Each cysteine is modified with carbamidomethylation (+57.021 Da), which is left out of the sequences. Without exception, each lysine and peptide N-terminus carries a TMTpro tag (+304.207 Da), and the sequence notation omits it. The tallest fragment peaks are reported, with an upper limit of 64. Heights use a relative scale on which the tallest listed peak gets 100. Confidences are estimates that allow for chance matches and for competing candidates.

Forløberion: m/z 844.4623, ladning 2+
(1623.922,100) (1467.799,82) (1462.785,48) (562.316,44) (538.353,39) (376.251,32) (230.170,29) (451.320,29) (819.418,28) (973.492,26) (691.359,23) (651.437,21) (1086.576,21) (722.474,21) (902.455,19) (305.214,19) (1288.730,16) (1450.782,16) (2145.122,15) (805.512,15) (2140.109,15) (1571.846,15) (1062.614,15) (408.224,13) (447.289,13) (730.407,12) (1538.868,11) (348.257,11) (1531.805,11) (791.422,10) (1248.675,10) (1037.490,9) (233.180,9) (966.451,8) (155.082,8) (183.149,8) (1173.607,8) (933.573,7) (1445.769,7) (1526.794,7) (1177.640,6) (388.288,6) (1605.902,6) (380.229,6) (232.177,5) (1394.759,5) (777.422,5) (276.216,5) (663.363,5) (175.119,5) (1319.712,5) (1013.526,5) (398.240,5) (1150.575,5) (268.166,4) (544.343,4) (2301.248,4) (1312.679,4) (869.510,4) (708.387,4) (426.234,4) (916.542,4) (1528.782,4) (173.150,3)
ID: AADEQM[Oxidation]ALSK
Est. probability: 0.99
Alternative assignments: none close
Modified residues: oxidation on M6
Elemental formula: C59[13C]14H124N14[15N]4O24S
Explained intensity: 47%
Bond coverage: 9 of 9
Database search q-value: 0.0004
Organism: Homo sapiens
Peak identities: 562.316 -> b3, 538.353 -> y2, 376.251 -> b1, 451.320 -> y1, 819.418 -> b5, 973.492 -> b7-CH4SO, 691.359 -> b4, 651.437 -> y3, 1086.576 -> b8-CH4SO, 722.474 -> y4, 902.455 -> b6-CH4SO, 305.214 -> cleaved tag, 805.512 -> y5-CH4SO, 1062.614 -> y7-CH4SO, 447.289 -> b2, 348.257 -> a1, 791.422 -> a5, 1248.675 -> y9-CH4SO, 1037.490 -> b7, 966.451 -> b6, 1173.607 -> b9-CH4SO, 933.573 -> y6-CH4SO, 1177.640 -> y8-CH4SO, 663.363 -> a4, 1150.575 -> b8, 1312.679 -> y9, 869.510 -> y5

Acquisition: The sample material stems from Homo sapiens. enzyme=trypsin. Measurements were performed with Q Exactive HF-X as the instrument. Processing: isotope clusters collapsed and converted to charge 1; other peaks left as measured.